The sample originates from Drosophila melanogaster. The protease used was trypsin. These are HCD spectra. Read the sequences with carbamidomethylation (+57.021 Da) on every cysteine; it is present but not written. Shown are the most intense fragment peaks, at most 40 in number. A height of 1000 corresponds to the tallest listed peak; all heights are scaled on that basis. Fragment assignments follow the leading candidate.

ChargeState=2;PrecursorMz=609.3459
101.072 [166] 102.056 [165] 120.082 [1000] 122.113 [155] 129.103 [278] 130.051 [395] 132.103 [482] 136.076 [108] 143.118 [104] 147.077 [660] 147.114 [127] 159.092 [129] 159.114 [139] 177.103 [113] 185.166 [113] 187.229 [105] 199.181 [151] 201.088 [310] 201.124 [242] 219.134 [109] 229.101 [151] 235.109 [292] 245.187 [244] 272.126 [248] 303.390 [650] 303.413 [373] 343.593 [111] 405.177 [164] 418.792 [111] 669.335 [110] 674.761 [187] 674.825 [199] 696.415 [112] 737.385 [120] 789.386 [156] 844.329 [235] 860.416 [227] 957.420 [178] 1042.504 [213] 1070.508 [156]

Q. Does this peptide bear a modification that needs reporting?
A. No, there is none to report.

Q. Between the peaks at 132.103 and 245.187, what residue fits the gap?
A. The distance between the peaks is 113.084, which fits the residue mass of leucine or isoleucine (L/I), 113.084.

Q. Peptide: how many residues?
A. The peptide is 11 residues long.

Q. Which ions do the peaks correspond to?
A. 101.072 immonium Q | 102.056 immonium E | 120.082 immonium F | 132.103 y1 | 201.088 b2 | 245.187 y2 | 272.126 b3 | 405.177 internal FQE | 789.386 b7 | 860.416 b8

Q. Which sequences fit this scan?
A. AEAIFQEALIL
Probability correct: 0.99
Other candidates: nothing close

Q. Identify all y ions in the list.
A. y1 and y2.

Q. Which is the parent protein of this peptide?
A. Dipeptidase B, isoform A (Dip-B, Q9VFQ9), residues 157 to 167.

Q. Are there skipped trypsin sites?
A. No missed cleavages.